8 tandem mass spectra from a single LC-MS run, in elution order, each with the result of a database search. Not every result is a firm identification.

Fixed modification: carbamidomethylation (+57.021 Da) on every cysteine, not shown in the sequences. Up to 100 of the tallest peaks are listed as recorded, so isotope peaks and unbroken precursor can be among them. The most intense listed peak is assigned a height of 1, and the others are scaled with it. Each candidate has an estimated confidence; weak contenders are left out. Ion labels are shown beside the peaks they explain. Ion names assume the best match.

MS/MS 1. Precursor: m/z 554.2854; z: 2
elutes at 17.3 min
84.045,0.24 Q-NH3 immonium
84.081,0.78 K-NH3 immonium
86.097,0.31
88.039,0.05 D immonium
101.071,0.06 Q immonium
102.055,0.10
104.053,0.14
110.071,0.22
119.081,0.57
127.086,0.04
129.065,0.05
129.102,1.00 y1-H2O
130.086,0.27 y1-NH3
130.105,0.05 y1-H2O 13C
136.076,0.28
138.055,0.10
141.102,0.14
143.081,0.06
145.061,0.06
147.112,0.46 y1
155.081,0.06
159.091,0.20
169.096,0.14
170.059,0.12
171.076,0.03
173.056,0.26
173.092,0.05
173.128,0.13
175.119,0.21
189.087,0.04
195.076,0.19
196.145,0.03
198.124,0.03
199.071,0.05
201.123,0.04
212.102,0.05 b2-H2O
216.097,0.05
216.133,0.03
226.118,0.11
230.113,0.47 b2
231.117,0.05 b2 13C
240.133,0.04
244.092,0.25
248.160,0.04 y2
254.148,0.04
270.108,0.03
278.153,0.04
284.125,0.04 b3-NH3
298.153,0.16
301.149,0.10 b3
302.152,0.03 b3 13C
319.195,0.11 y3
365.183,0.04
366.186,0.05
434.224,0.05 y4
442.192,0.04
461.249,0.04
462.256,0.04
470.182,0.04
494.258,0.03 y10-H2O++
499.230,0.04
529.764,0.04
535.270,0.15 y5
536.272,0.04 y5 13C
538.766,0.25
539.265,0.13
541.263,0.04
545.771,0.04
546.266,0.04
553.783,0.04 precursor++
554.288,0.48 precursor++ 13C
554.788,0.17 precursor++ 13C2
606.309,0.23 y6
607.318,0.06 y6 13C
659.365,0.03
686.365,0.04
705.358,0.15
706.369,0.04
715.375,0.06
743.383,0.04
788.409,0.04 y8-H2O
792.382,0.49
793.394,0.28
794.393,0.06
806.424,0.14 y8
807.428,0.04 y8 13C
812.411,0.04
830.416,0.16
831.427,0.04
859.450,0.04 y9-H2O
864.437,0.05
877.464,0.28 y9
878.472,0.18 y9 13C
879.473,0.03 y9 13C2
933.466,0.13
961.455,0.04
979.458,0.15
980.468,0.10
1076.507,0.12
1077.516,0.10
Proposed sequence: TQATVATDATK at M+1 (99%)
PTMs: none
Formula: C45H79N13O19
Calculated monoisotopic mass: 1105.5615 Da
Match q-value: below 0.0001
Taxon: Mytilus edulis

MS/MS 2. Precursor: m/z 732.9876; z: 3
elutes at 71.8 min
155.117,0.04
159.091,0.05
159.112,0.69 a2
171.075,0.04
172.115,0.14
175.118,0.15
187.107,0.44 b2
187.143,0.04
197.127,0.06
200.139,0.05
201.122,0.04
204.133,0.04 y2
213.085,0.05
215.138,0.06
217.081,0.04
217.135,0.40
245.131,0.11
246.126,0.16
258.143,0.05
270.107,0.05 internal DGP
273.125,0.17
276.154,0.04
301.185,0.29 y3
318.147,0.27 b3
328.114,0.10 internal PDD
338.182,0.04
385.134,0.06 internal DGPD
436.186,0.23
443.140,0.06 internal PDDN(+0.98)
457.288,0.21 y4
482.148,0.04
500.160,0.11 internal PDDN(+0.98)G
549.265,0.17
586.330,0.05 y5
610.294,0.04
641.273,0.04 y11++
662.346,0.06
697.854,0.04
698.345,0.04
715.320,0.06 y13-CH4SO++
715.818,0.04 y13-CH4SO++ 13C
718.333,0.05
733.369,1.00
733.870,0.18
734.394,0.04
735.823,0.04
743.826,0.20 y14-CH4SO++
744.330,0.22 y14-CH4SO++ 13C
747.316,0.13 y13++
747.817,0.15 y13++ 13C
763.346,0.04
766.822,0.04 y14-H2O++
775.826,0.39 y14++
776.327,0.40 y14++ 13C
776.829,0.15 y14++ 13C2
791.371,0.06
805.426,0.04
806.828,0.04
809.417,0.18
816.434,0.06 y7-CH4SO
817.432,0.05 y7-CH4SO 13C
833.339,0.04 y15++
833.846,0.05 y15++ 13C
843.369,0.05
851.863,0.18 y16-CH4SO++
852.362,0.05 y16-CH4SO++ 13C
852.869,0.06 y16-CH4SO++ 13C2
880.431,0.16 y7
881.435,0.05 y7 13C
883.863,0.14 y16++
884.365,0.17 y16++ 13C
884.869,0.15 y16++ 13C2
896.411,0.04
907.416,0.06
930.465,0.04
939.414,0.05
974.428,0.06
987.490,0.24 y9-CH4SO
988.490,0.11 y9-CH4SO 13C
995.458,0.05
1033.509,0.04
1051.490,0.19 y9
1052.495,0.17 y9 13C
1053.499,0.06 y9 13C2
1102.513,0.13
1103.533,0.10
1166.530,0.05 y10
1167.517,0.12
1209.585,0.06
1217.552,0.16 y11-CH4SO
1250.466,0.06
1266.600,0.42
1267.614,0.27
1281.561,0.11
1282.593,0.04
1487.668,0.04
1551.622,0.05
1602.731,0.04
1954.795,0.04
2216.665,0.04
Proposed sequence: SVMITDGPDDN(+0.98)GNM(+15.99)FERPGK (85%); SVMITDGPDDNGN(+0.98)M(+15.99)FERPGK (10%)
These differ only in where the modification sits.
PTMs: deamidation on N11 and oxidation on M14
Formula: C90H141N25O35S2
Calculated monoisotopic mass: 2195.9463 Da
Mass error: -2.4 ppm
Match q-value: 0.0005
Taxon: Mytilus edulis

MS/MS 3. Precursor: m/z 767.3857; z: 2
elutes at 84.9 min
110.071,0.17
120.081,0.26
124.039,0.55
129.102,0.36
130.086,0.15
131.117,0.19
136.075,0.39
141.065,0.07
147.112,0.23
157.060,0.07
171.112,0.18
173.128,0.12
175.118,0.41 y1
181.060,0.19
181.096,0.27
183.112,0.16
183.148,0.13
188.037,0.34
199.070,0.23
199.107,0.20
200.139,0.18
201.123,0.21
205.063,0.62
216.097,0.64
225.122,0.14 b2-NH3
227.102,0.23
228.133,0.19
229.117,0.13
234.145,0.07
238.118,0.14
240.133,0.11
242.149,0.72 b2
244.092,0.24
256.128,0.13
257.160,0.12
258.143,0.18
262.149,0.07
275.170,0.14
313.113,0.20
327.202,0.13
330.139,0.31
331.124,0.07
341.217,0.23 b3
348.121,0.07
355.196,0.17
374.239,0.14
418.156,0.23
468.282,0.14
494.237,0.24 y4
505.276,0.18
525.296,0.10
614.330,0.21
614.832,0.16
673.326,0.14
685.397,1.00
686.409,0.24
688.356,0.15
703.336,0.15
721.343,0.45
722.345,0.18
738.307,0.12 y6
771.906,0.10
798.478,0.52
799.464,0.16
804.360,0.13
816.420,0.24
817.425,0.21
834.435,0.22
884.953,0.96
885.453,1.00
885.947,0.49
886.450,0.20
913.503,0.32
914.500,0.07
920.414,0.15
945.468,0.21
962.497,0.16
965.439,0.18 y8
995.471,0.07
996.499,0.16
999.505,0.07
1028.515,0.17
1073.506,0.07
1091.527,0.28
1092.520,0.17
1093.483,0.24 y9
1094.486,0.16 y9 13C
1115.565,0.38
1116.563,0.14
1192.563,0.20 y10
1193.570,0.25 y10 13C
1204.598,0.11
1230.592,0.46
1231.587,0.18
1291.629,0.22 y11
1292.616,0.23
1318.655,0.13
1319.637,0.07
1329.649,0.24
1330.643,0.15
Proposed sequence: LQVVQNIEDSTMR at M+1 (85%)
PTMs: none
Formula: C63H109N19O23S
Calculated monoisotopic mass: 1531.7664 Da
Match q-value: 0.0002

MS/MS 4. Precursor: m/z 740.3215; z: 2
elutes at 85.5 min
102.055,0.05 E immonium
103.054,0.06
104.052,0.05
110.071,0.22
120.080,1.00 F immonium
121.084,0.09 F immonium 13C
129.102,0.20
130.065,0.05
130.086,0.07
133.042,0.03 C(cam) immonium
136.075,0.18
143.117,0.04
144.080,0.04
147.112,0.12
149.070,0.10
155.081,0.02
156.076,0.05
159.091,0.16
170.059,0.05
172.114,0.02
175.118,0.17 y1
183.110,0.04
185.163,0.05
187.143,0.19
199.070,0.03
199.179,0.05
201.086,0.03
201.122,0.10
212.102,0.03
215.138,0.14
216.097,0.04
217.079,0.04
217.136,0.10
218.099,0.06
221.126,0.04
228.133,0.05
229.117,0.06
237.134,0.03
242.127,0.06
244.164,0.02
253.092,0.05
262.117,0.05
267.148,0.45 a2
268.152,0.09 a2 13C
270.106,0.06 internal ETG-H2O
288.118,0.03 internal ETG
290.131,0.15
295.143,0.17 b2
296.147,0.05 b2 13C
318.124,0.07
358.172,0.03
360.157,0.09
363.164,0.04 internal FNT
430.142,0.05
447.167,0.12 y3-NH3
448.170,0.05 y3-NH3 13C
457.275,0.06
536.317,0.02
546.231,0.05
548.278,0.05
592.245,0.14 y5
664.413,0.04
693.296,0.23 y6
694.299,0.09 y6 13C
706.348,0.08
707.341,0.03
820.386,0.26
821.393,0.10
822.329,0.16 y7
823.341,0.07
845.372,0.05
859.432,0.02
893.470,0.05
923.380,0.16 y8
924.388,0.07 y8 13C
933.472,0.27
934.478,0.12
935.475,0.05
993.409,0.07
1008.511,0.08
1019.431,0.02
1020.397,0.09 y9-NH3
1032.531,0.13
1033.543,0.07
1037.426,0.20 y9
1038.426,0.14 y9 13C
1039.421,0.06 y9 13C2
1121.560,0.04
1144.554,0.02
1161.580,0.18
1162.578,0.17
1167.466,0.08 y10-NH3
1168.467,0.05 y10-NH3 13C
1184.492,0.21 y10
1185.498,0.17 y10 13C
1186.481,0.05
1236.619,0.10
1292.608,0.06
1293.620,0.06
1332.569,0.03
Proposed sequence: FFFNTETGACER at M+1 (99%)
PTMs: only the fixed ones
Formula: C65H91N17O21S
Calculated monoisotopic mass: 1477.6296 Da
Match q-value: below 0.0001
Taxon: Mytilus edulis

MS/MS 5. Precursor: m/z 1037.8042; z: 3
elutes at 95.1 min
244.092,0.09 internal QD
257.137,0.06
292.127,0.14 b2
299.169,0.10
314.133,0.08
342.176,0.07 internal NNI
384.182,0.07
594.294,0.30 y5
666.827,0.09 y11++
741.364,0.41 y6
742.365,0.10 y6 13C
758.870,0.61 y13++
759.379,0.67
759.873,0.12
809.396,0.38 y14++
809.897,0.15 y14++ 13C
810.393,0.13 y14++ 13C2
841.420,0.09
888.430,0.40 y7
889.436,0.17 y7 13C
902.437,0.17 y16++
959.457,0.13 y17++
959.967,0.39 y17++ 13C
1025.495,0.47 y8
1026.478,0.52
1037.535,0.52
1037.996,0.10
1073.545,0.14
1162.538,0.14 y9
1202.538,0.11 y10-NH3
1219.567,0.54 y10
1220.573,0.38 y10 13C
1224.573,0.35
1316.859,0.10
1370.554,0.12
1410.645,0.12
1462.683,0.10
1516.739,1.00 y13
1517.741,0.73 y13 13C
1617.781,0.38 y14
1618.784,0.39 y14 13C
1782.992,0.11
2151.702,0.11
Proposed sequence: YQDNEDSNNINSVTPSIGHHFFGTFNR at M+1 (55%); YQDN(+0.98)EDSNNINSVTPSIGHHFFGTFNR (10%); YQDNEDSN(+0.98)NINSVTPSIGHHFFGTFNR (5%); YQDNEDSNN(+0.98)INSVTPSIGHHFFGTFNR (5%)
The extra dalton could be deamidation or an isotope peak.

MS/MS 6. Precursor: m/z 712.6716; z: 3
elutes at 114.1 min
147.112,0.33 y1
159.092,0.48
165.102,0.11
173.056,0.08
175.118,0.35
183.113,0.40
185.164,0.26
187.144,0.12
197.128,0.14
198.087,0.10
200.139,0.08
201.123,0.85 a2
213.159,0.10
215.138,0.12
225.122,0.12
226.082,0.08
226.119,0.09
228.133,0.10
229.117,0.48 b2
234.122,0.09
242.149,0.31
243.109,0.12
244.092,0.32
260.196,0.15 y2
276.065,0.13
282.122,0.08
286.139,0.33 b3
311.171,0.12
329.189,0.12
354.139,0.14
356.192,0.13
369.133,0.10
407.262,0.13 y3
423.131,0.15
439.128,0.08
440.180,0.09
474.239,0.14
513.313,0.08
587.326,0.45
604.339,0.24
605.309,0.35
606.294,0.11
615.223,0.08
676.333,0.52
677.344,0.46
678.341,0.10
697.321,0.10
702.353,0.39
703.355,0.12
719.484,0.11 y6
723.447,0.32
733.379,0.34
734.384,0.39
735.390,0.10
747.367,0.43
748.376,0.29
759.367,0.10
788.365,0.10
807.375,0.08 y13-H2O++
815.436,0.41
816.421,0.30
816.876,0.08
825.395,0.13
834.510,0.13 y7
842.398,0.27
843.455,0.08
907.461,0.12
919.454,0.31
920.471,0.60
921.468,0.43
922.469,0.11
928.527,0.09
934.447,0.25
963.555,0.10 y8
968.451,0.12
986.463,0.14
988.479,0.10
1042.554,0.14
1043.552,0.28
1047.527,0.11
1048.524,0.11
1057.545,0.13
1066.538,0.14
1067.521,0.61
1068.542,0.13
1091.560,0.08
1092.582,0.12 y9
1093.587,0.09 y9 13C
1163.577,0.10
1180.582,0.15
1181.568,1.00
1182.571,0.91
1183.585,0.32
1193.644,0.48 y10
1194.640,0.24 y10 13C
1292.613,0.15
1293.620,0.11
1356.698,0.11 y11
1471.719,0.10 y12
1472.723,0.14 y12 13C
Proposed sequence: LDGAFCDYTEEDKLAFLK at M+1 (99%)
PTMs: only the fixed ones
Formula: C96H143N21O32S
Calculated monoisotopic mass: 2133.9929 Da
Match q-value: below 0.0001
Taxon: Mytilus edulis

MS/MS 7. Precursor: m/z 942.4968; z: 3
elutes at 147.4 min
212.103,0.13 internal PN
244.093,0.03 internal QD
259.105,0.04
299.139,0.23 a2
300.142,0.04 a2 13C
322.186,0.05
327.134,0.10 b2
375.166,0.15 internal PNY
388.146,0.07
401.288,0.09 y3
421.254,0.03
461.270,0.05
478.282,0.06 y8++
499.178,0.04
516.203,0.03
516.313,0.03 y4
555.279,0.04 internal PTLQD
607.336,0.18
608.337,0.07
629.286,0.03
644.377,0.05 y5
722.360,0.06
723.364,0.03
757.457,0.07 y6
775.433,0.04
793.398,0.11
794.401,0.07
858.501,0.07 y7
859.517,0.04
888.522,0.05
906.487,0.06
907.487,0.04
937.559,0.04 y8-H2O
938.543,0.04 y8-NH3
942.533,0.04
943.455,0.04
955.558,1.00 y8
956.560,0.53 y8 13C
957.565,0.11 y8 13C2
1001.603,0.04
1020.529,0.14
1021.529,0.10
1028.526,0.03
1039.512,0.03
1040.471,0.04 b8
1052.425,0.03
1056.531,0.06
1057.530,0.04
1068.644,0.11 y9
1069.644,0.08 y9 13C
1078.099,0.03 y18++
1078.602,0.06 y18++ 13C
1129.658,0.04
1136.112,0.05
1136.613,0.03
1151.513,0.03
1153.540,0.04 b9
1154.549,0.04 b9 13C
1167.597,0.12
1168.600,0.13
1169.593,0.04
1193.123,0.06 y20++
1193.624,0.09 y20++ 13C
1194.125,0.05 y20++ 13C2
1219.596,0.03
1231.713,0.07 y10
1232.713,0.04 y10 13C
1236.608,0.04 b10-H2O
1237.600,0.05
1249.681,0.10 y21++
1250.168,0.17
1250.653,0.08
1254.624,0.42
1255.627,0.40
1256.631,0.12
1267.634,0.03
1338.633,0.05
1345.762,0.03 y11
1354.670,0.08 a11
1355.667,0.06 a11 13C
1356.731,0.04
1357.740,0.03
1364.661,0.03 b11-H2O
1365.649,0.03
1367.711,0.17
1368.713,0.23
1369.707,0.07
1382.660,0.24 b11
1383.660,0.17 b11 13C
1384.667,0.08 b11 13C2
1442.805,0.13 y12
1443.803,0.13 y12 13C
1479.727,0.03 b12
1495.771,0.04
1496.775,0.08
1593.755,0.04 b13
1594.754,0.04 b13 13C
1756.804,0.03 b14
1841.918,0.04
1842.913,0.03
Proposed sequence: YYLDDVDRLTQPNYLPTLQDILR at M+1 (90%)
PTMs: none
Formula: C128H198N32O40
Calculated monoisotopic mass: 2823.4443 Da
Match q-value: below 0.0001
Taxon: Mytilus edulis

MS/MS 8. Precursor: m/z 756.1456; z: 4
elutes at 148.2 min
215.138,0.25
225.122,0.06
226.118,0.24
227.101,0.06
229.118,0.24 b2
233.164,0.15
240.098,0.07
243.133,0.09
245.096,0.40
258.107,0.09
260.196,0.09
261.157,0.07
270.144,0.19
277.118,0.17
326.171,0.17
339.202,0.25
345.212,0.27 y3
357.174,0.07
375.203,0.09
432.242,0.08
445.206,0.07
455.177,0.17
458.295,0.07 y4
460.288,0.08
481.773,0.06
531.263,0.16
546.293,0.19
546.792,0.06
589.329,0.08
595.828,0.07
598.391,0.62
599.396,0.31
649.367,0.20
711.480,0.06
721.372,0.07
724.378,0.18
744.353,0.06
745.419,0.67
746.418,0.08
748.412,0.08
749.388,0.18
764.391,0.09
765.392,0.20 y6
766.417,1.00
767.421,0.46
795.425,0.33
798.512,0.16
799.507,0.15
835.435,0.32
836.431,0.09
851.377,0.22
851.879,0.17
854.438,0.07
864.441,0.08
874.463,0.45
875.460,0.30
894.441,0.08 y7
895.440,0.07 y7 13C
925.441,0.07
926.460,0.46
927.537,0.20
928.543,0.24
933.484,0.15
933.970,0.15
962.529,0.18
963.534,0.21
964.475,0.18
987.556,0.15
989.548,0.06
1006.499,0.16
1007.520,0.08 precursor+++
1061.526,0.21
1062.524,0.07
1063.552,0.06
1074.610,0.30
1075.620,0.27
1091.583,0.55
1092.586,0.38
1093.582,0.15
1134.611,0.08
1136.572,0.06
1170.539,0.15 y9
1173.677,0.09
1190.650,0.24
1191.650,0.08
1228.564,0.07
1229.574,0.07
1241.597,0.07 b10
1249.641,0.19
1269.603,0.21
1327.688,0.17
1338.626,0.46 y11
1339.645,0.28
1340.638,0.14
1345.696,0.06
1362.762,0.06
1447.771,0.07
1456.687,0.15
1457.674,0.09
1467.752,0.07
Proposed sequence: DIEQILHQYTTLVKPAFEEFCLPTK at M+1 (85%)
PTMs: only the fixed ones
Formula: C139H214N32O41S
Calculated monoisotopic mass: 3019.5365 Da
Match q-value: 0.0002
Taxon: Mytilus edulis

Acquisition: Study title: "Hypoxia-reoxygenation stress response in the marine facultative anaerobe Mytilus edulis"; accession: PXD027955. Species: Mytilus edulis. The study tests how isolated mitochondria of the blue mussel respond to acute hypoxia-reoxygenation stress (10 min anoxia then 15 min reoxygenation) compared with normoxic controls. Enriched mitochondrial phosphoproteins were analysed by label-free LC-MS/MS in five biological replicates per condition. Experimental condition: material: digestive gland mitochondria; extract: phosphoprotein enrichment; treatment: hypoxia-reoxygenation (10 min anoxia, 15 min reoxygenation). The proteins had been digested by trypsin. The data come from Q Exactive.